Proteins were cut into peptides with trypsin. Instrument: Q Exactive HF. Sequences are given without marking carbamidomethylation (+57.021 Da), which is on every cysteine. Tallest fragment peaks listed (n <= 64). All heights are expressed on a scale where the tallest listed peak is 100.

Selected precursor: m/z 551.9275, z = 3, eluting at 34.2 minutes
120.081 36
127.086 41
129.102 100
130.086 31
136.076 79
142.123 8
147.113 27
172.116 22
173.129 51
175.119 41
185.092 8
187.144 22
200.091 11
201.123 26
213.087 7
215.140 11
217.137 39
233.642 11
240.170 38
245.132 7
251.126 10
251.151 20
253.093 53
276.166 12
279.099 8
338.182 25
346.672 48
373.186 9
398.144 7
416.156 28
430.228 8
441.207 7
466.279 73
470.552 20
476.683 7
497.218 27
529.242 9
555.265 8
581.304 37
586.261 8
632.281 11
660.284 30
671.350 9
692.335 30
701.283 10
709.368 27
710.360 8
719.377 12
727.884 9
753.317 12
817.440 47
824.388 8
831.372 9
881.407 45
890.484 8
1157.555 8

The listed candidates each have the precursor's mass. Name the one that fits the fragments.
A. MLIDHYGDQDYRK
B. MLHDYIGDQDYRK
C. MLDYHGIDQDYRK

Chosen: B (MLHDYIGDQDYRK).

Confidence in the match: very strong, 99%
Fragment ions:
129.102	y1-H2O
130.086	y1-NH3
136.076	imm Y
147.113	y1
217.137	a2
233.642	y3++
245.132	b2
251.151	int(LH)
253.093	int(HD)
279.099	int(DY)
346.672	y5-NH3++
416.156	int(HDY)
441.207	y7++
466.279	y3
470.552	y11+++
497.218	b4
529.242	int(LHDY)
581.304	y4
632.281	a5
660.284	b5
692.335	y5-NH3
709.368	y5
824.388	y6
881.407	y7
1157.555	y9